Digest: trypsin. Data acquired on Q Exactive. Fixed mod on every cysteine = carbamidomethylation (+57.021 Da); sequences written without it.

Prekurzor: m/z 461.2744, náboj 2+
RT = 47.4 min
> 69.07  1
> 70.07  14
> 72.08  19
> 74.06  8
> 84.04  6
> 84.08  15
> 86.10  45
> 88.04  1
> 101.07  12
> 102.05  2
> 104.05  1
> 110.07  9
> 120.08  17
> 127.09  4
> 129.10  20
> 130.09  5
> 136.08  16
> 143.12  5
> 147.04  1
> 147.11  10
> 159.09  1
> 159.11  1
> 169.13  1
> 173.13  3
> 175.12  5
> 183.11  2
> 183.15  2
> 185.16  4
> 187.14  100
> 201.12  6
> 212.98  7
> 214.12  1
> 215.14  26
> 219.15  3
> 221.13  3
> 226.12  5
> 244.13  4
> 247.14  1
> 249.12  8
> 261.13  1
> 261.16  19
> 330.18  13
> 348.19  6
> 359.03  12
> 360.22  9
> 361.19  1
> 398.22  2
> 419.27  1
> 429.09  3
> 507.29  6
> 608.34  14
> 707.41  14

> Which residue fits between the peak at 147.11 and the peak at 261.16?
The gap is 114.05, which matches asparagine (N), residue mass 114.04.

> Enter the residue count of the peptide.
8 amino acid residues.

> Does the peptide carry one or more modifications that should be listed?
The answer is no.

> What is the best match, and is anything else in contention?
TLVTFVNK
Est. probability: 99%
Runners-up: none

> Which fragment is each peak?
72.08 (Imm-V) | 74.06 (a1) | 84.08 (Imm-K-NH3) | 86.10 (Imm-L/I) | 120.08 (Imm-F) | 129.10 (y1-H2O) | 130.09 (y1-NH3) | 147.11 (y1) | 173.13 (int(VT-CO)) | 183.11 (int(VT-H2O)) | 187.14 (a2) | 201.12 (int(VT)) | 214.12 (int(VN)) | 215.14 (b2) | 219.15 (int(FV-CO)) | 221.13 (int(TF-CO)) | 244.13 (y2-NH3) | 247.14 (int(FV)) | 249.12 (int(TF)) | 261.16 (y2) | 330.18 (int(VTF-H2O)) | 348.19 (int(VTF)) | 360.22 (y3) | 361.19 (int(FVN)) | 507.29 (y4) | 608.34 (y5) | 707.41 (y6)